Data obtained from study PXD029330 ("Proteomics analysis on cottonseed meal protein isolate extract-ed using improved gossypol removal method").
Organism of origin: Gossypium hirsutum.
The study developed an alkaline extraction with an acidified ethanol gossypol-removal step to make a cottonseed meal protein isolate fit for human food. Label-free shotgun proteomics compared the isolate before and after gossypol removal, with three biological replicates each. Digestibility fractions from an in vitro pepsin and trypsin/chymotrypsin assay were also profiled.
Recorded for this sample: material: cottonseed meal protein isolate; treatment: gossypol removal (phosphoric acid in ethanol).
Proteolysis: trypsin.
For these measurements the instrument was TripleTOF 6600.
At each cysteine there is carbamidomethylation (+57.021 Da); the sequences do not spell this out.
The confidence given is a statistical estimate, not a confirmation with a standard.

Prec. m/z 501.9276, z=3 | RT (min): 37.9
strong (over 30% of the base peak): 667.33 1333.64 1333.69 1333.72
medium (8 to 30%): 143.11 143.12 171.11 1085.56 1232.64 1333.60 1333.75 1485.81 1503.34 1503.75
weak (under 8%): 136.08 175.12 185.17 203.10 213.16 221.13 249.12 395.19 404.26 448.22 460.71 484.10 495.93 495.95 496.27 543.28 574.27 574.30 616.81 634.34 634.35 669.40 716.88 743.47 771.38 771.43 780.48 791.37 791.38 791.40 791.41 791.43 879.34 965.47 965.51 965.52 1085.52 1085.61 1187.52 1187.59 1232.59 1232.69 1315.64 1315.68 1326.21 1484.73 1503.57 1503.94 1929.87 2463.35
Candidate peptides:
* AVTFSNLHTESGLK, high
Modifications: none | Elemental formula: C66H106N18O22 | Monoisotopic mass: 1502.7729 Da | Precursor mass error: -7.9 ppm | Explained intensity: 38% | Cleavages seen: 6 of 13 | Precursor neutral mass: 1502.761 Da
Peak annotations: {"a2": 143.12, "b2": 171.11, "precursor-18^3": 495.93, "precursor-18^3 iso1": 496.27, "y10^2": 543.28, "y11^2": 616.81, "y6": 634.34, "y12^2": 667.33, "y13^2": 716.88, "y10": 1085.56, "b11": 1187.59, "y11": 1232.64, "y12-18": 1315.68, "y12": 1333.69}